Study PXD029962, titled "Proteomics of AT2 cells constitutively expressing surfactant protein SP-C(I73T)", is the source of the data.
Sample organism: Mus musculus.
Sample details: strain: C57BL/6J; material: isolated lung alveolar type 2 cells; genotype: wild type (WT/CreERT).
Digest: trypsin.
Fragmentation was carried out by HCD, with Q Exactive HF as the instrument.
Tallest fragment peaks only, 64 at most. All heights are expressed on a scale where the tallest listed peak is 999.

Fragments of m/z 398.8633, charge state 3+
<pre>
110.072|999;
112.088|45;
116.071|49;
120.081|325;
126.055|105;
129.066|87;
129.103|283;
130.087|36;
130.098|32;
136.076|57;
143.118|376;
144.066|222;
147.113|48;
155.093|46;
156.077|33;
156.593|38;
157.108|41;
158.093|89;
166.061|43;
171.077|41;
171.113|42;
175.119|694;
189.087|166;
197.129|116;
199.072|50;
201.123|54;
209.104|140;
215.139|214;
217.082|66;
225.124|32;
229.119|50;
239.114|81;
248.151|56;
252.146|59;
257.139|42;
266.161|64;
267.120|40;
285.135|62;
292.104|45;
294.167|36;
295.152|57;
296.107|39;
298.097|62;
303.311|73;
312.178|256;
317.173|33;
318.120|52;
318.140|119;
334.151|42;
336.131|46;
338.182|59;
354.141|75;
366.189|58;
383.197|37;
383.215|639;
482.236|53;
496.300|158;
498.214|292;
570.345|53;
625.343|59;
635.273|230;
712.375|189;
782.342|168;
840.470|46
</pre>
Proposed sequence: AVELFHC(cam)YR (confident, 99%)
Calculated monoisotopic mass: 1193.5652 Da | Cleavages seen: 6 of 8 | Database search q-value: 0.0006 | Measured neutral mass: 1193.568 Da | Residues the ladder does not order: A1-V2, E3-L4
Annotated peaks: 175.119 = y1; 338.182 = y2; 498.214 = y3; 635.273 = y4; 318.140 = y4++; 782.342 = y5; 171.113 = b2; 157.108 = y1-H2O; 158.093 = y1-NH3; 143.118 = a2; 201.123 = int(VE-CO); 229.119 = int(VE); 257.139 = int(FH-CO); 285.135 = int(FH); 298.097 = int(HC(cam)); 110.072 = immonium H; 112.088 = immonium R-NH3; 120.081 = immonium F; 136.076 = immonium Y
Likely also present: DTHKSEIAHR (3+), giving 217.082 = b2; 312.178 = y2; 354.141 = b3; 383.215 = y3; 482.236 = b4; 496.300 = y4; 625.343 = y5; 712.375 = y6; 840.470 = y7